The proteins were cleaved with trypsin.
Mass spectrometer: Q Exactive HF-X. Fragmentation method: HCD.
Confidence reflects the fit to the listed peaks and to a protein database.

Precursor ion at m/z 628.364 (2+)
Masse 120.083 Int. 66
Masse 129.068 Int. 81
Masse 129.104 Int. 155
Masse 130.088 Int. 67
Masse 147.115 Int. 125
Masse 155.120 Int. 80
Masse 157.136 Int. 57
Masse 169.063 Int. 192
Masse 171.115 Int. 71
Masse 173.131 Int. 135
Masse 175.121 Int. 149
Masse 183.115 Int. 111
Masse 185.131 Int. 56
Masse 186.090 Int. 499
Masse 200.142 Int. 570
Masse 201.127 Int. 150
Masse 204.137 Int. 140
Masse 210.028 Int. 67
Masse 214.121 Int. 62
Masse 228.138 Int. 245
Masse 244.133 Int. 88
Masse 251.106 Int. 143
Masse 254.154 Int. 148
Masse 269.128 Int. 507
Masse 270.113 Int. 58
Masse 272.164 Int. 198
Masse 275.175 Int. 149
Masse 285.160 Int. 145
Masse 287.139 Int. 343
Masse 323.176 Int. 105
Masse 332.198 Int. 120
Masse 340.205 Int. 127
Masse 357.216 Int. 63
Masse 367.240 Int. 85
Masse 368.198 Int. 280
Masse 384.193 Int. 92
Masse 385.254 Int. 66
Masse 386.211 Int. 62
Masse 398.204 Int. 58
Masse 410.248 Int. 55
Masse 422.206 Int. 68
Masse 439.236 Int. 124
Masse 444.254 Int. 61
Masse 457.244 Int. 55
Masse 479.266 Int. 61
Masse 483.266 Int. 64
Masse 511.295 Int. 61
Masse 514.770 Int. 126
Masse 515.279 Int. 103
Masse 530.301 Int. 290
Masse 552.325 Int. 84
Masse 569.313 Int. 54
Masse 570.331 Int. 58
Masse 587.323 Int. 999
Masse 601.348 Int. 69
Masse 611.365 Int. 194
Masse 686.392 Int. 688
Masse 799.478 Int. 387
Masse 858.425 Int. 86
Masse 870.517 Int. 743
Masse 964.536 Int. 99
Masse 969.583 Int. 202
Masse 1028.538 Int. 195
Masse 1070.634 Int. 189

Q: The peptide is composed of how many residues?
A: It contains 14 residues.

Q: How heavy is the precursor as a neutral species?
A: With 1.00728 as the proton mass, (m/z − 1.00728) × 2 = 1254.713 Da.

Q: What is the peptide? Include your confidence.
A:
1) GQTVAIVGPTGAGK [99%]

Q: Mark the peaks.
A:
- int GA, 129.068
- y1-H2O, 129.104
- y1-NH3, 130.088
- y1, 147.115
- int AI-CO, 157.136
- b2-NH3, 169.063
- int VA, 171.115
- int TV-CO, 173.131
- int TV-H2O, 183.115
- int AI, 185.131
- b2, 186.090
- int TV, 201.127
- y2, 204.137
- int VGP, 254.154
- b3-H2O, 269.128
- b3-NH3, 270.113
- int TVA, 272.164
- y3, 275.175
- y7-H2O++, 285.160
- b3, 287.139
- y4, 332.198
- int IVGP, 367.240
- b4-H2O, 368.198
- int PTGAG, 384.193
- b4, 386.211
- b5-H2O, 439.236
- b5, 457.244
- y6, 530.301
- b6-H2O, 552.325
- y7-H2O, 569.313
- b6, 570.331
- y7, 587.323
- y8, 686.392
- y9, 799.478
- y10, 870.517
- y11, 969.583
- y12, 1070.634

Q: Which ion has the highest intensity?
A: m/z 587.323 is y7: the last 7 residues (GPTGAGK), charge 1+.

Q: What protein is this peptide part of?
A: ABC transporter ATP-binding protein/permease (MX635_04780, A0AAW8R7M5, Carnobacterium divergens), residues 377 to 390 (shared; other genes: 3).

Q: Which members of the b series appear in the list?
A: b2, b3, b4, b5 and b6.